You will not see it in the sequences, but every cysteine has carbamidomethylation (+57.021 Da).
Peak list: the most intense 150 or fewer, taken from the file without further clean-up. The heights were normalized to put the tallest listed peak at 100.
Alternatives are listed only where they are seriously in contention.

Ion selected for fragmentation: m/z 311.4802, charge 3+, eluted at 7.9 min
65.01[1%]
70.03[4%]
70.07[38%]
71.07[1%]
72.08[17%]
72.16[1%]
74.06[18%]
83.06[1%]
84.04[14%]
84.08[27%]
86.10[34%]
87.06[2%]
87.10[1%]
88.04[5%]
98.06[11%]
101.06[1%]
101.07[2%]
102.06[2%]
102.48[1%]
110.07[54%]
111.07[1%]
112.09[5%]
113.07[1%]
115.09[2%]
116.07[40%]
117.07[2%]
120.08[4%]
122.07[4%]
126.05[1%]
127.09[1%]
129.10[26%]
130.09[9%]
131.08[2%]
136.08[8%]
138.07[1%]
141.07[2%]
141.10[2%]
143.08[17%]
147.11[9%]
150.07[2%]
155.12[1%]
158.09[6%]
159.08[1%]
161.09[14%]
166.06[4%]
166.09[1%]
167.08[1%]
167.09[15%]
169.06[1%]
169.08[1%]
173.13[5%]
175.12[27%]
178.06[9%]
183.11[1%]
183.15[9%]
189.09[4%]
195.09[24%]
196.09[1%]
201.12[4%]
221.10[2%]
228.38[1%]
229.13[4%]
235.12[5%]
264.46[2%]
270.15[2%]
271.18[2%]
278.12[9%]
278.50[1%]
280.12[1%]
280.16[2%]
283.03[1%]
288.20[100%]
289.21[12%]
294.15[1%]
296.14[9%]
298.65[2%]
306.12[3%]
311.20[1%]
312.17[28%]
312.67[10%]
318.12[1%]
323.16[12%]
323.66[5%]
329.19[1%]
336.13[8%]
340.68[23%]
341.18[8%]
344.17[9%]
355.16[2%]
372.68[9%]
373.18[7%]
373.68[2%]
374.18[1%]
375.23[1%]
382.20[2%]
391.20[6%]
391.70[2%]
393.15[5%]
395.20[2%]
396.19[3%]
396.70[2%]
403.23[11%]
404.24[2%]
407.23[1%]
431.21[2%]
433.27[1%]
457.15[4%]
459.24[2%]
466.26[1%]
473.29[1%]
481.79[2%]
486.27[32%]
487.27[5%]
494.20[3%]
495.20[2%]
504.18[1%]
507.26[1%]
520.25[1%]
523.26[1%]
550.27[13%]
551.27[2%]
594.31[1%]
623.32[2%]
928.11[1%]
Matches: {"STGHM(+15.99)DLR": 0.99}
Modified residues: oxidation on M5
Mass error: +0.6 ppm
Explained intensity: 51%
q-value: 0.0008
Organism: Mytilus edulis
Residues whose order the peaks leave open: S1-T2
Annotation: 74.06: Imm-T, 86.10: Imm-L/I, 87.10: Imm-L/I isotope, 88.04: Imm-D, 110.07: Imm-H, 111.07: Imm-H isotope, 112.09: Imm-R-NH3, 158.09: y1-NH3+, 161.09: a2+, 175.12: y1+, 189.09: b2+, 271.18: y2-NH3+, 278.12: int TGH-H2O, 288.20: y2+, 289.21: y2+ isotope, 296.14: int TGH, 312.17: y5-CH4SO++, 312.67: y5-CH4SO++ isotope, 340.68: y6-CH4SO++, 341.18: y6-CH4SO++ isotope, 344.17: y5++, 372.68: y6++, 373.18: y6++ isotope, 373.68: y6++ 2nd isotope, 374.18: y6++ 3rd isotope, 403.23: y3+, 404.24: y3+ isotope, 457.15: int GHM(+15.99)D, 486.27: y4-CH4SO+, 487.27: y4-CH4SO+ isotope, 550.27: y4+, 551.27: y4+ isotope, 623.32: y5-CH4SO+

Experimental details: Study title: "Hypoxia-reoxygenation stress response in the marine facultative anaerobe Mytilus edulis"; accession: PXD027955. The biological material was derived from Mytilus edulis. Sample conditions: material: digestive gland mitochondria; extract: phosphoprotein enrichment; treatment: normoxic control. Protease: trypsin. The spectra were recorded on Q Exactive.